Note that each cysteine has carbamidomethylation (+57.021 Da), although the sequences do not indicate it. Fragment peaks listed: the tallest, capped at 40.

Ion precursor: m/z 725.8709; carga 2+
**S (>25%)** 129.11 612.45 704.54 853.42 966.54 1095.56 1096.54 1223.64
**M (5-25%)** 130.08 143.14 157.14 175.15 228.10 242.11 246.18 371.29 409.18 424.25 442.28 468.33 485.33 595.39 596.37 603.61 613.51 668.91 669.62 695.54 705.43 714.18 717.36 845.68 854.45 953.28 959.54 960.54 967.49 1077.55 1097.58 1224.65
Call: (carb)-AIKELEEWYAR
ID confidence: leaning
Next best: -
Precursor neutral mass: 1449.727 Da
Explained peaks: 175.15 [y1+] | 246.18 [y2+] | 409.18 [y3+] | 595.39 [y4+] | 853.42 [y6+] | 966.54 [y7+] | 1095.56 [y8+] | 1223.64 [y9+] | 612.45 [y9++] | 668.91 [y10++] | 485.33 [b4+] | 157.14 [y1-H2O+] | 1077.55 [y8-H2O+] | 468.33 [b4-NH3+] | 596.37 [y4+ isotope] | 854.45 [y6+ isotope] | 967.49 [y7+ isotope] | 1096.54 [y8+ isotope] | 1224.65 [y9+ isotope]

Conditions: The material is from Mus musculus. Digestion was done with trypsin. Fragment spectra were generated by HCD and measured on Orbitrap Fusion ETD. Low-resolution MS/MS; allow 0.5 m/z on fragment masses.